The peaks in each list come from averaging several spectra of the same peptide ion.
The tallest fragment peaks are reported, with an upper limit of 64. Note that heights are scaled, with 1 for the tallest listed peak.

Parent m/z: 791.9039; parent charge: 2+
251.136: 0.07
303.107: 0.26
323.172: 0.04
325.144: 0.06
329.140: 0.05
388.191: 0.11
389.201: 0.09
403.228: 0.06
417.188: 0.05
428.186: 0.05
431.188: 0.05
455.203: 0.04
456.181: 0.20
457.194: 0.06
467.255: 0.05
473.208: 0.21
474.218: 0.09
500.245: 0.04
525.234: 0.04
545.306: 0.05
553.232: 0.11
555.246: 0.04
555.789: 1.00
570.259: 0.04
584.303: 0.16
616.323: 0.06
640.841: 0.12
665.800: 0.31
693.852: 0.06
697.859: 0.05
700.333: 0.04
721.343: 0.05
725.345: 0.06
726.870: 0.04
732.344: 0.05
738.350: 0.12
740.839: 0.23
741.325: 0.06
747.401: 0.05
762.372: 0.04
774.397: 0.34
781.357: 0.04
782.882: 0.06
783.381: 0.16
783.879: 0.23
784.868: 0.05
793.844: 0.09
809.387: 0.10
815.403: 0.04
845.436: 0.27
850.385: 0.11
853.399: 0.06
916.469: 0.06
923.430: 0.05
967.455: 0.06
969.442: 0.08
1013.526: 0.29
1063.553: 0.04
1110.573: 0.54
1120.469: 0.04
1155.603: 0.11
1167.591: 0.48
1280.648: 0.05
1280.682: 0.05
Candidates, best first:
#1 MGNLGPPAASAAAAEVR, confident
Calculated monoisotopic mass: 1581.7933 Da; Backbone bonds with an ion: 11 of 16
What each peak is:
403.228 → y3
545.306 → y5
616.323 → y6
774.397 → y8
845.436 → y9
916.469 → y10
1013.526 → y11
1110.573 → y12
555.789 → y12(2+)
1167.591 → y13
584.303 → y13(2+)
1280.682 → y14
640.841 → y14(2+)
697.859 → y15(2+)
303.107 → b3
473.208 → b5
570.259 → b6
738.350 → b8
809.387 → b9
967.455 → b11
455.203 → b5-H2O
456.181 → b5-NH3
553.232 → b6-NH3
782.882 → p-H2O(2+)
783.381 → p-NH3(2+)
323.172 → internal GPPA
474.218 → b5 13C
783.879 → p-NH3(2+) 13C

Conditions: Origin (species): Zea mays. Fragmentation was carried out by CID.